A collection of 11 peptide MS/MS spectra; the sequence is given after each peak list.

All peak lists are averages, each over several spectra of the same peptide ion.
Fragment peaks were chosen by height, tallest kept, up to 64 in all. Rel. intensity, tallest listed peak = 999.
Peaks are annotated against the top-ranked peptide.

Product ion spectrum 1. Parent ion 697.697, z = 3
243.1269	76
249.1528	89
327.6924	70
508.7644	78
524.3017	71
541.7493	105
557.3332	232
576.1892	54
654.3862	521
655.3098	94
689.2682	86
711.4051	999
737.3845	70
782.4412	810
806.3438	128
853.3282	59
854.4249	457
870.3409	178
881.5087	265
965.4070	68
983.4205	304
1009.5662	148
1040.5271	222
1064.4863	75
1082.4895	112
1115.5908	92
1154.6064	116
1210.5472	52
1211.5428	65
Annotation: 711.4051: y7, 782.4412: y8, 654.3862: y6, 983.4205: b8, 881.5087: y9, 557.3332: y5, 870.3409: b7, 1009.5662: y10, 1082.4895: b9, 243.1269: internal-EL, 1064.4863: b9-H2O, 327.6924: y6++, 965.4070: b8-H2O, 1211.5428: b10 iso1, 1210.5472: b10
Candidate: YLSFDDELVQVAGPPTIAR [90%]
Share of listed intensity explained: 70%

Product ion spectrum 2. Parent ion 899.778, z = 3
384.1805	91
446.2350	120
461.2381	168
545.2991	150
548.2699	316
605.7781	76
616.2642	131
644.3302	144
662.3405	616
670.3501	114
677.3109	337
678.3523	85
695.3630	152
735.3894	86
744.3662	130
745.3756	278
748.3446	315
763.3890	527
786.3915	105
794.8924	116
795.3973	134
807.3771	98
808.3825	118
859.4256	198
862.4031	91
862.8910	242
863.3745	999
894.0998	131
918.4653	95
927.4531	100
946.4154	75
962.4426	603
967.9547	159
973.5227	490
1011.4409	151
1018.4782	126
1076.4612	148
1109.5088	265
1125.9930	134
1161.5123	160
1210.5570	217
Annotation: 863.3745: y8, 662.3405: b6, 962.4426: y9, 763.3890: b7, 973.5227: b9, 677.3109: y6, 548.2699: y5, 748.3446: y7, 745.3756: b7-H2O, 1109.5088: y10, 862.8910: y16++, 1210.5570: y11, 461.2381: y4, 967.9547: y18++, 644.3302: b6-H2O, 616.2642: internal-PASQMT, 894.0998: precursor-NH3+++, 1018.4782: y19++, 384.1805: internal-PASQ, 735.3894: a7, 605.7781: y11++
Candidate: YTVQGLTPLPASQMTFVDAESGQTR [90%]
Share of listed intensity explained: 72%

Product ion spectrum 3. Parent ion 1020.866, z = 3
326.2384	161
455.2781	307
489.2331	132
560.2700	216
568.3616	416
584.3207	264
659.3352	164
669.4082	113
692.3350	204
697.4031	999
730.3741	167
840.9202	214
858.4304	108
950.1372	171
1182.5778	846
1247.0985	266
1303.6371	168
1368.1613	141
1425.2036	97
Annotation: 697.4031: b6, 1182.5778: y23++, 568.3616: b5, 455.2781: b4, 1247.0985: y24++, 560.2700: y6, 840.9202: y17++, 692.3350: y14++, 950.1372: y27+++, 1303.6371: y25++, 730.3741: y8, 659.3352: y7, 326.2384: b3, 1368.1613: y26++, 489.2331: y5, 669.4082: a6, 858.4304: y9
Candidate: VLIELEPEEATRPSLPVAEEQAVAGDAAR [90%]
Share of listed intensity explained: 93%

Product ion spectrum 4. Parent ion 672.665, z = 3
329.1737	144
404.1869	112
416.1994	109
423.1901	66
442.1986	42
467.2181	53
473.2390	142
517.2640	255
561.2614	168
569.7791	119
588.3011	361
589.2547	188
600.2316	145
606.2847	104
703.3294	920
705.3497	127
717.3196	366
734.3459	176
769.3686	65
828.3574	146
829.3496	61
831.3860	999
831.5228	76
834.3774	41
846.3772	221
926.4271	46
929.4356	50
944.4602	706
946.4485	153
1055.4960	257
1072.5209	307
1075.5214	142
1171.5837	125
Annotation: 831.3860: y7, 703.3294: y6, 944.4602: b8, 717.3196: b6, 588.3011: y5, 1072.5209: b9, 1055.4960: b9-NH3, 517.2640: y4, 589.2547: b5, 561.2614: a5, 828.3574: b7-NH3, 329.1737: b3, 705.3497: y12-H2O++, 1171.5837: y10, 404.1869: y3, 416.1994: y7++, 829.3496: b7-NH3 iso1, 926.4271: b8-H2O, 442.1986: b4-H2O
Candidate: VQTMEQQVQLQDALNDR [99%]
Share of listed intensity explained: 78%

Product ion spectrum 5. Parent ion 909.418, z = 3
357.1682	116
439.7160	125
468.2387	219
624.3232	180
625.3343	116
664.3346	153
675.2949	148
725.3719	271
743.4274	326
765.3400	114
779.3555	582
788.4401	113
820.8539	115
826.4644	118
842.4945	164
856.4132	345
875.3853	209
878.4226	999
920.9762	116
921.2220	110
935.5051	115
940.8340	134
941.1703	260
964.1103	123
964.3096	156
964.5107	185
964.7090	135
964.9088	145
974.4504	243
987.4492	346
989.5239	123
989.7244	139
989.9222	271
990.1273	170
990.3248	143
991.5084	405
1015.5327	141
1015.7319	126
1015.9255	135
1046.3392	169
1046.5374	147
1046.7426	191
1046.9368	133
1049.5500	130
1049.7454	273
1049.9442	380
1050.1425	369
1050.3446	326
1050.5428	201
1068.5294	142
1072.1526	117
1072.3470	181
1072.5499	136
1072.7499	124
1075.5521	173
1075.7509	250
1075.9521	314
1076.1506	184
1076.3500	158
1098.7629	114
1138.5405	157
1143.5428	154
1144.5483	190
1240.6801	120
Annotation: 987.4492: y9, 856.4132: y8, 1075.9521: y20-H2O++, 725.3719: y7, 974.4504: b9, 468.2387: y4, 875.3853: b8, 1144.5483: y11 iso1, 624.3232: y6, 1143.5428: y11, 625.3343: y6 iso1
Candidate: VPDFVEGMVYTESEGVMMTGVYASK [90%]
Share of listed intensity explained: 20%

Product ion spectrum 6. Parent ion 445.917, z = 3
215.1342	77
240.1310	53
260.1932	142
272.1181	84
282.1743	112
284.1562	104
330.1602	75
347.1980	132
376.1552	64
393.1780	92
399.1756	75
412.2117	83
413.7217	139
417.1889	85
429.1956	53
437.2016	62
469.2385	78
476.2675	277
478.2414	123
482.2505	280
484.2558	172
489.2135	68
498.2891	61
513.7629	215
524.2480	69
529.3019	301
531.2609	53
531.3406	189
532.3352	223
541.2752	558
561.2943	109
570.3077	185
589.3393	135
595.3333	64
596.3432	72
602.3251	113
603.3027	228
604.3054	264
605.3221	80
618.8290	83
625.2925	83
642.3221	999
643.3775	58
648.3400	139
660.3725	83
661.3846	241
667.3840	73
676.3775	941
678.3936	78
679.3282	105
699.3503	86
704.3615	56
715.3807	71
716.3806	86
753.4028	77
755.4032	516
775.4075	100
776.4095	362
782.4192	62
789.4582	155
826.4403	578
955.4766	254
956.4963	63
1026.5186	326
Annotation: 642.3221: y6, 826.4403: y8, 541.2752: y5, 755.4032: y7, 1026.5186: y10, 482.2505: internal-PLAEA, 955.4766: y9, 513.7629: y10++, 570.3077: y11++, 484.2558: y4, 413.7217: y8++, 347.1980: y3, 478.2414: y9++, 282.1743: internal-PLA, 561.2943: y11-H2O++, 272.1181: internal-AEA, 618.8290: y12++, 625.2925: y6-NH3, 469.2385: y9-H2O++, 215.1342: internal-LT, 524.2480: y5-NH3, 595.3333: internal-PLAEAL, 956.4963: y9 iso1
Candidate: VPLAEALTGHTAR [99%]
Share of listed intensity explained: 48%

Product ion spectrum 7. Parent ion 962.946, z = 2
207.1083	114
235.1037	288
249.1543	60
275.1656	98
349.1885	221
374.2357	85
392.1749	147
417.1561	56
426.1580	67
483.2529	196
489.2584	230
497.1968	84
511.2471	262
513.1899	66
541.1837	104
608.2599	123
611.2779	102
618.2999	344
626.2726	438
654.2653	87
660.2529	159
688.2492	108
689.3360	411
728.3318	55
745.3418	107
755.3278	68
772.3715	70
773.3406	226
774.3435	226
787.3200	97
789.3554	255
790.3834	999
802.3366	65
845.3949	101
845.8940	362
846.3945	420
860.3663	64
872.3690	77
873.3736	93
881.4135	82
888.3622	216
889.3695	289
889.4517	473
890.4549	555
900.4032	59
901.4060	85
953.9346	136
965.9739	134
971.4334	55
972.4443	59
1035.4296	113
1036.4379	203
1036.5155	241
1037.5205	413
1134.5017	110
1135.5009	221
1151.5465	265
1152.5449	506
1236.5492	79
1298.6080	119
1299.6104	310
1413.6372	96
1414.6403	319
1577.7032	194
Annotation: 890.4549: y8, 1152.5449: y10, 626.2726: b5, 846.3945: y14++ iso1, 1037.5205: y9, 845.8940: y14++, 1414.6403: y12, 1299.6104: y11, 235.1037: b2, 511.2471: b4, 789.3554: y13++, 774.3435: y7-NH3, 773.3406: b6, 1135.5009: y10-NH3, 888.3622: b7, 483.2529: a4, 1577.7032: y13, 392.1749: internal-IYD, 953.9346: precursor-H2O++, 608.2599: b5-H2O, 207.1083: a2, 1035.4296: b8, 1134.5017: b9, 541.1837: internal-YDFD, 881.4135: y15++, 755.3278: b6-H2O, 417.1561: internal-TAED
Candidate: YAIYDFDFVTAEDVQ[Deamidated]K [99%]
Share of listed intensity explained: 52%

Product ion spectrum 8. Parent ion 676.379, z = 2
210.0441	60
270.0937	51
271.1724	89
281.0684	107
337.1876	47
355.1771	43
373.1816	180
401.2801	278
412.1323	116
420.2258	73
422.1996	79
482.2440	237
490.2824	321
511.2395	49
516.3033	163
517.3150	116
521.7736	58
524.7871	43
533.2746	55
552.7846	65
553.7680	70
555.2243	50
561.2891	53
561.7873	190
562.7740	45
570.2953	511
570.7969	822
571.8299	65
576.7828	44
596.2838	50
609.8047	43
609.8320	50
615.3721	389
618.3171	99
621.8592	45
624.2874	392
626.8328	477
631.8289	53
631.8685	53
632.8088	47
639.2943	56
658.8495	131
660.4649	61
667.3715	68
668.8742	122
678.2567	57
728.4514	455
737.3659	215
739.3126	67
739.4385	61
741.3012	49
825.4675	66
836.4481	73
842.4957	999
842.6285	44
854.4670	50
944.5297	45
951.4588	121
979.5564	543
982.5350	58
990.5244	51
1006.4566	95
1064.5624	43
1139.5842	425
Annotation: 842.4957: y7, 979.5564: y8, 570.2953: y9++, 626.8328: y10++, 728.4514: y6, 1139.5842: y9, 624.2874: b5, 615.3721: y5, 490.2824: y8++, 401.2801: y3, 737.3659: b6, 561.7873: y9-NH3++, 373.1816: b3, 516.3033: y4, 951.4588: b8, 412.1323: internal-C[Carbamidomethyl]HN, 517.3150: y4 iso1, 618.3171: y10-NH3++, 271.1724: y2-NH3, 836.4481: b7, 667.3715: precursor-H2O++, 825.4675: y7-NH3, 561.2891: y9-H2O++, 596.2838: a5, 355.1771: b3-H2O, 1064.5624: b9
Candidate: VLC[Carbamidomethyl]HNLVDLLR [99%]
Share of listed intensity explained: 67%

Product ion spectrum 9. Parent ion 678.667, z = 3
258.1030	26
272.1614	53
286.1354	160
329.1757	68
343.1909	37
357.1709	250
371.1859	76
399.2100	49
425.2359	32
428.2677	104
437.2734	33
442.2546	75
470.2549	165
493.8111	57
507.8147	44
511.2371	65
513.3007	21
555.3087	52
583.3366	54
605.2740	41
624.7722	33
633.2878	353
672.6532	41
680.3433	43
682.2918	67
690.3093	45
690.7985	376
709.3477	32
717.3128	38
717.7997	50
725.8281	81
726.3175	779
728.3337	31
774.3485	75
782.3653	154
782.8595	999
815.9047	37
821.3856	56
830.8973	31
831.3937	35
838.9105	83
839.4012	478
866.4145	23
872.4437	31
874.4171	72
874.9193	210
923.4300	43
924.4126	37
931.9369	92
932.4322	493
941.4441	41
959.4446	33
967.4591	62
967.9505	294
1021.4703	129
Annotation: 782.8595: y13++, 726.3175: y12++, 932.4322: y16++, 839.4012: y14++, 690.7985: y11++, 633.2878: y10++, 967.9505: y17++, 357.1709: b4, 874.9193: y15++, 470.2549: b5, 286.1354: b3, 428.2677: y3, 371.1859: internal-ADAI, 774.3485: y13-NH3++, 442.2546: a5, 329.1757: a4, 682.2918: y11-NH3++, 583.3366: b6, 717.7997: y12-NH3++, 923.4300: y16-H2O++, 672.6532: precursor-H2O+++, 717.3128: y12-H2O++, 624.7722: y10-NH3++, 959.4446: y17-NH3++, 258.1030: internal-ADA
Candidate: VADAILAN[Deamidated]GMFSHYDRPR [99%]
Share of listed intensity explained: 77%

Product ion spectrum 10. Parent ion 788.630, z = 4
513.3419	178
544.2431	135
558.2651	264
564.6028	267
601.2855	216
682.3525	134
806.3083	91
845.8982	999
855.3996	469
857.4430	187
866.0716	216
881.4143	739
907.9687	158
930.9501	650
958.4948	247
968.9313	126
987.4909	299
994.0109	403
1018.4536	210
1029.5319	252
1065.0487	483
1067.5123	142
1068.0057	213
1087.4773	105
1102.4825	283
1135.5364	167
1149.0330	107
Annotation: 845.8982: y14++, 881.4143: y15++, 930.9501: y16++, 855.3996: b8, 987.4909: y17++, 558.2651: b5, 1068.0057: y18++ iso1, 1018.4536: b9, 513.3419: y4, 1135.5364: y9, 1067.5123: y18++, 1149.0330: y19++
Candidate: VIETDPAEYC[Carbamidomethyl]IVAPDTEIFC[Carbamidomethyl]EGEPIKR [90%]
Share of listed intensity explained: 57%

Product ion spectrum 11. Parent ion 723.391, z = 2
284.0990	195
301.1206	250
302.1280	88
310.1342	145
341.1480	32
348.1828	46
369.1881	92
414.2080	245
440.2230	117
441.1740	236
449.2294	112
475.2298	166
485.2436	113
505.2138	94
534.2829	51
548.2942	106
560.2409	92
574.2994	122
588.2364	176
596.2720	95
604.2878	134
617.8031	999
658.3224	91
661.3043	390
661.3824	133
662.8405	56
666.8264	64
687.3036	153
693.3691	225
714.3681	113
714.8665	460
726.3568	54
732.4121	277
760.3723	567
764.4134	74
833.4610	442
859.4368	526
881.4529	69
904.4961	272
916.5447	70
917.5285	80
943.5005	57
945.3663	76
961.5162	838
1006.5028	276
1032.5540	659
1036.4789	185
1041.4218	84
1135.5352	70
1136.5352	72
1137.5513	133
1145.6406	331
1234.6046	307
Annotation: 961.5162: y11, 1032.5540: y12, 714.8665: precursor-NH3++, 833.4610: y9, 1145.6406: y13, 732.4121: y8, 904.4961: y10, 414.2080: b3, 284.0990: b2-NH3, 661.3824: y7, 485.2436: b4, 449.2294: y5, 548.2942: y6, 596.2720: b6-NH3, 943.5005: y11-H2O, 348.1828: y4
Candidate: WNLAGATALVTGGSK [99%]
Share of listed intensity explained: 40%

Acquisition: Species: Zea mays. Fragmentation was done with CID.